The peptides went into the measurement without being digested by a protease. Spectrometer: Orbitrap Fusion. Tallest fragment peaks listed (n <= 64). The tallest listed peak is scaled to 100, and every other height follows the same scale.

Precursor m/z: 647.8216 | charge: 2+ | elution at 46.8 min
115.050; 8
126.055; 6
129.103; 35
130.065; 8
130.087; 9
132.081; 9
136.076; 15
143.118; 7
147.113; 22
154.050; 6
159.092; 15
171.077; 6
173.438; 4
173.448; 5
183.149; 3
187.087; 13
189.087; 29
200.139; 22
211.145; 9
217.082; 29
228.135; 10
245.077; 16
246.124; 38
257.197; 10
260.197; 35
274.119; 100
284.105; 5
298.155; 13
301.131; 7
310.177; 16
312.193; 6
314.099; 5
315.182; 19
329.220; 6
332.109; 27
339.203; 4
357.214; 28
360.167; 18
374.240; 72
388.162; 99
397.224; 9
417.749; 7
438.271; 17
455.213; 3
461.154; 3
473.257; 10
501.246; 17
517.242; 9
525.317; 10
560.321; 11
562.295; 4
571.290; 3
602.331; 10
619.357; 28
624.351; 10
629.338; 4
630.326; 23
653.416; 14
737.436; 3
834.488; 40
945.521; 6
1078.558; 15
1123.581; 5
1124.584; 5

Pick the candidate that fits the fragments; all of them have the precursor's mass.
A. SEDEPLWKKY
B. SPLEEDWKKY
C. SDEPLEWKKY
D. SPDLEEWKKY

The answer is A, SEDEPLWKKY. Matched b and y ion counts: 10 for A, 3 for B, 4 for C and 3 for D.

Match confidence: confident
Peaks accounted for: y2 at 310.18, y3 at 438.27, y4 at 624.35, y5 at 737.44, y6 at 834.49, y6^2+ at 417.75, y8 at 1078.56, b2 at 217.08, b3 at 332.11, b4 at 461.15, y7-H2O at 945.52, b3-H2O at 314.10, a2 at 189.09, internal-PLW at 397.22, internal-DEPL at 455.21, internal-PLWK at 525.32, internal-PLWKK at 653.42, imm Y at 136.08, imm W at 159.09